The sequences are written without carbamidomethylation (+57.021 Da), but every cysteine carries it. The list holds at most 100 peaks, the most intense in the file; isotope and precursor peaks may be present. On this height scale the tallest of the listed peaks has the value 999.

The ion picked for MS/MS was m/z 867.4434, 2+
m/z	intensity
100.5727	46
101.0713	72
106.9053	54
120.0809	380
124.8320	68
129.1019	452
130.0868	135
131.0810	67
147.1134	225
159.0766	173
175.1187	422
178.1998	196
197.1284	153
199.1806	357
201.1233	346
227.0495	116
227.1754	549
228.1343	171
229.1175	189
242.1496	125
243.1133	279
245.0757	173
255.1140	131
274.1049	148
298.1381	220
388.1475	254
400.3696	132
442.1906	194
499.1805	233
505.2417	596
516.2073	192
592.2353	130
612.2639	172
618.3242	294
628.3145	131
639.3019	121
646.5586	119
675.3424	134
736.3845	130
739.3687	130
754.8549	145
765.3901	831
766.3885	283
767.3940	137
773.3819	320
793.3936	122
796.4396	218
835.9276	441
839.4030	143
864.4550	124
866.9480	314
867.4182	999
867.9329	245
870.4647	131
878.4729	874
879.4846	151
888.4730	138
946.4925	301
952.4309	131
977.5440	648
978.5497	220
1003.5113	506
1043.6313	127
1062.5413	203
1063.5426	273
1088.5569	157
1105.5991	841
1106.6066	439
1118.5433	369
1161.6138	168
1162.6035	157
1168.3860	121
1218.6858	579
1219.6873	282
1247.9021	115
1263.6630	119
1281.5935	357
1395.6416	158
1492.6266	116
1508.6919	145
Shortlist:
1) SADNQLQVIFITNDR (prob. 99%)
Intensity explained: 42%; Bonds covered: 11 of 14; Precursor neutral mass: 1732.872 Da
Identified fragments: {"175.1187": "y1", "505.2417": "y4", "618.3242": "y5", "765.3901": "y6", "878.4729": "y7", "977.5440": "y8", "1105.5991": "y9", "1218.6858": "y10", "159.0766": "b2", "274.1049": "b3", "388.1475": "b4", "516.2073": "b5", "499.1805": "b5-NH3", "612.2639": "b6-NH3", "839.4030": "b8-NH3", "131.0810": "a2", "228.1343": "int(QV)", "242.1496": "int(QL)", "101.0713": "imm(Q)", "120.0809": "imm(F)", "766.3885": "y6 isotope", "767.3940": "y6 2nd isotope", "978.5497": "y8 isotope", "1106.6066": "y9 isotope", "1219.6873": "y10 isotope"}

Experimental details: Sample conditions: run type: standard. Fragmented using HCD. Material: synthetic peptides.